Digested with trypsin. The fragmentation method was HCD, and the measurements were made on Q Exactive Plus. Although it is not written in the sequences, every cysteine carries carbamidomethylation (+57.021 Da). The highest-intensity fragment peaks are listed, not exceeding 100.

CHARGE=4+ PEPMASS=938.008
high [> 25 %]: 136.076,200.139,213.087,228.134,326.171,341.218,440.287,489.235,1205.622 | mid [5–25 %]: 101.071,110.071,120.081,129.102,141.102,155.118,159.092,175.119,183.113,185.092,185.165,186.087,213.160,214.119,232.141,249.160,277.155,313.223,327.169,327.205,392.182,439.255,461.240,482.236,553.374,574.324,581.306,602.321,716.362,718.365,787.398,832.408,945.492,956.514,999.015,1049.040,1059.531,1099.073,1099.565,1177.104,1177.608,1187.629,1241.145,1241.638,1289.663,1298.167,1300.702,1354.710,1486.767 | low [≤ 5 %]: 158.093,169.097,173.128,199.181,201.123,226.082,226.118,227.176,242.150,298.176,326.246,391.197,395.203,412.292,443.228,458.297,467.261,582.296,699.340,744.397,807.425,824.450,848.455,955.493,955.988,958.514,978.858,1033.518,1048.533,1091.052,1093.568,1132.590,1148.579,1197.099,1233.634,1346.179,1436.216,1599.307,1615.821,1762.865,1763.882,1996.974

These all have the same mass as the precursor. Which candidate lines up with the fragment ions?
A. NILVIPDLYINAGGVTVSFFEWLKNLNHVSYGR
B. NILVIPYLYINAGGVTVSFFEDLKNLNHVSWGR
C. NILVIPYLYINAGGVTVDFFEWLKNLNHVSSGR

Candidate A.

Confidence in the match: 99%
Annotated peaks: imm(H) (110.071), imm(F) (120.081), imm(Y) (136.076), y1-NH3 (158.093), imm(W) (159.092), int. VT-CO (173.128), y1 (175.119), int. VT-H2O (183.113), int. PD-CO (185.092), int. LV-CO (185.165), int. NA (186.087), int. IL-CO (199.181), a2 (200.139), int. VT (201.123), int. PD (213.087), int. LV (213.160), int. GGV (214.119), int. IL (227.176), b2 (228.134), y2 (232.141), int. LY-CO (249.160), int. LY (277.155), a3 (313.223), int. IPD (326.171), int. ILV (326.246), b3 (341.218), int. YIN (391.197), int. DLY (392.182), y3 (395.203), a4 (412.292), int. IPDL (439.255), b4 (440.287), y4 (482.236), int. PDLY (489.235), b5 (553.374), y5 (581.306), int. PDLYI (602.321), int. PDLYIN (716.362), y6 (718.365), y7 (832.408), y8 (945.492), y15^2+ (955.493), y15^2+ isotope (955.988), y16^2+ (999.015), y17^2+ (1048.533), y17^2+ isotope (1049.040), y9 (1059.531), y18^2+ (1099.073), y18^2+ isotope (1099.565), y19^2+ (1148.579), y20^2+ (1177.104), y20^2+ isotope (1177.608), y10 (1187.629), y21-NH3^2+ (1197.099), y21^2+ (1205.622), y22^2+ (1241.145), y22^2+ isotope (1241.638), y23-NH3^2+ (1289.663), y23^2+ (1298.167), y11 (1300.702), y24-NH3^2+ (1346.179), y24^2+ (1354.710), y25^2+ (1436.216), y12 (1486.767), y13 (1615.821), y16 (1996.974)